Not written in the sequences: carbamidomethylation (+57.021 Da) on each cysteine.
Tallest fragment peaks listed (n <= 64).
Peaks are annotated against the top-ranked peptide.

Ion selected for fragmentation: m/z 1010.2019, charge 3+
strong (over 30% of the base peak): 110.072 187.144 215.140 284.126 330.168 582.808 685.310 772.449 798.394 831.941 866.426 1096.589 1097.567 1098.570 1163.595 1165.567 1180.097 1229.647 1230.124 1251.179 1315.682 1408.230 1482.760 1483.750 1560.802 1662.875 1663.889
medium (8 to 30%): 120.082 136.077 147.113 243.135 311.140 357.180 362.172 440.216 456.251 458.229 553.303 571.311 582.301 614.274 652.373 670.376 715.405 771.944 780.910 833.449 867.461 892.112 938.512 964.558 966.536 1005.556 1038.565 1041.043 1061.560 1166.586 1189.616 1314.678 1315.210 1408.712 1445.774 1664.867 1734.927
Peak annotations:
y1 +K 147.113
y10 1096.589
y15 1662.875
y15^2 831.941
y16^2 +A 867.461
y18^2 +YL 1005.556
y19^2 +A 1041.043
y20^2 +D 1098.570
y21^2 +Y 1180.097
y22^2 +V 1229.647
y24^2 +GL 1314.678
b2 +TL 215.140
b3 +D 330.168
b5 +AG 458.229
b6 +L 571.311
b7 +V 670.376
b8 +Y 833.449
b5-H2O 440.216
b6-H2O 553.303
b7-H2O 652.373
a2 187.144
internal LDAG 357.180
imm. F 120.082
imm. Y 136.077
y15 isotope 1663.889
Hits: {"TLDAGLVYDAYLAPNNLKPVVAEFYGSK": "90%"}
Calculated mass: 3027.5593 Da; Matched intensity: 40%; Bonds covered: 13 of 27; Source protein: Serotransferrin (TF, P02787); Position in protein: 80-107; Species: Homo sapiens; Order not shown by the fragments: T1-L2, Y11-L12, P14-K18, P19-S27

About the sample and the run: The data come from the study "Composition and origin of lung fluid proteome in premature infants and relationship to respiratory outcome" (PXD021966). The sample was taken from Homo sapiens. The sample: material: tracheal aspirate; clinical group: intubated premature infant with lung injury. The peptides result from digestion with trypsin. The fragmentation method was HCD, and the measurements were made on Q Exactive.